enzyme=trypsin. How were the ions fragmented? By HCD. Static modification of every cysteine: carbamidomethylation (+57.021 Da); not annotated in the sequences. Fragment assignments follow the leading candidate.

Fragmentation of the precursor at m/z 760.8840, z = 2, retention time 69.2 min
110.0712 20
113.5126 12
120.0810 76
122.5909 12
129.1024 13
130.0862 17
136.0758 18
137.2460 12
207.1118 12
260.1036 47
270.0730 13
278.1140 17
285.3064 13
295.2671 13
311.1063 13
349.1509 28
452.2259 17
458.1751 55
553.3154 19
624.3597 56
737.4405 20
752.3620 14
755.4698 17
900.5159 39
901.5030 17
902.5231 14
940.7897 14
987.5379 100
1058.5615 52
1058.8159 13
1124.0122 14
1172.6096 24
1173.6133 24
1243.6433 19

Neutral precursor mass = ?
Using (m/z − 1.00728) × 2, the mass is 1519.753 Da.

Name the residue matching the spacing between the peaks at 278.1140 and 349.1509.
The gap equals 71.0369 and corresponds to alanine (A), which has a residue mass of 71.0371.

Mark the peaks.
553.3154 is y4+ | 624.3597 is y5+ | 737.4405 is y6+ | 900.5159 is y7+ | 987.5379 is y8+ | 1058.5615 is y9+ | 1172.6096 is y10+ | 1243.6433 is y11+ | 278.1140 is b2+ | 349.1509 is b3+ | 260.1036 is b2-H2O+ | 752.3620 is prec-NH3++ | 110.0712 is immonium H | 120.0810 is immonium F | 136.0758 is immonium Y | 1173.6133 is y10+ iso1

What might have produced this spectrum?
#1 (+43.01)-SFANASYLAQHLR: 0.99

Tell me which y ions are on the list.
y4, y5, y6, y7, y8, y9, y10 and y11.

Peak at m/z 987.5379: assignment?
The annotation at m/z 987.5379 is y8+, which stands for the last 8 residues (SYLAQHLR), charge 1+.

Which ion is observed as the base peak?
Assignment for m/z 987.5379: y8+, i.e. the last 8 residues (SYLAQHLR), charge 1+.

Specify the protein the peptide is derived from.
Zinc finger protein 362 (ZNF362, Q5T0B9), residues 263 to 275.